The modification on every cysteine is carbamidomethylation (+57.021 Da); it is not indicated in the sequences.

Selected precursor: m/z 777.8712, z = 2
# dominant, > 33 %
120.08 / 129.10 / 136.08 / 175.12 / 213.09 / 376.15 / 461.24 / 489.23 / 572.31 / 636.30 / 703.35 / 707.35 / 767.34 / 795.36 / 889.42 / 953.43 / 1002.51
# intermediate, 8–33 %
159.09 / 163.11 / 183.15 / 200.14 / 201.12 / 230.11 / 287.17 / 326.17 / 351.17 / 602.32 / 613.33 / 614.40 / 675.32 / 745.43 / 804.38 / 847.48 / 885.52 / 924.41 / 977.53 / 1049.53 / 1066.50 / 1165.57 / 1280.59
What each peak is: 351.17 is y3 | 636.30 is y6 | 767.34 is y7 | 953.43 is y8 | 1066.50 is y9 | 326.17 is b3 | 489.23 is b4 | 602.32 is b5 | 129.10 is y1-H2O | 287.17 is y3-CH4SO | 572.31 is y6-CH4SO | 703.35 is y7-CH4SO | 889.42 is y8-CH4SO | 1002.51 is y9-CH4SO | 1165.57 is y10-CH4SO | 183.15 is a2 | 461.24 is a4 | 376.15 is internal PDY | 675.32 is internal PDYLW | 136.08 is imm Y | 159.09 is imm W
Putative peptide: IPDYLWMGLDGM(+15.99)K
Estimated probability: 99%
Modified residues: oxidation on M12 | Monoisotopic mass: 1553.7258 Da | Precursor error: +1.3 ppm | Matched intensity: 62% | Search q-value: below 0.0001 | Protein's organism: Homo sapiens | Neutral mass: 1553.728 Da | Residues the ladder does not order: I1-D3, G8-D10, G11-K13

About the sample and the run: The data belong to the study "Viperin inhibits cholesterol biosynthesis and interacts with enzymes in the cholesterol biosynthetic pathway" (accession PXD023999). Species: Homo sapiens. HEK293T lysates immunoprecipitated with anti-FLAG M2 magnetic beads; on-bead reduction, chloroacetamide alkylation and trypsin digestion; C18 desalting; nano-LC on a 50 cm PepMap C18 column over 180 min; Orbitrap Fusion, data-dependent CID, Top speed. Conditions of this sample: strain: HEK293T; material: cells; genotype: 3x-FLAG-viperin overexpression; treatment: anti-FLAG pull-down; extract: anti-FLAG immunoprecipitation. The enzyme used for digestion was trypsin. Which instrument and fragmentation? Orbitrap Fusion and HCD.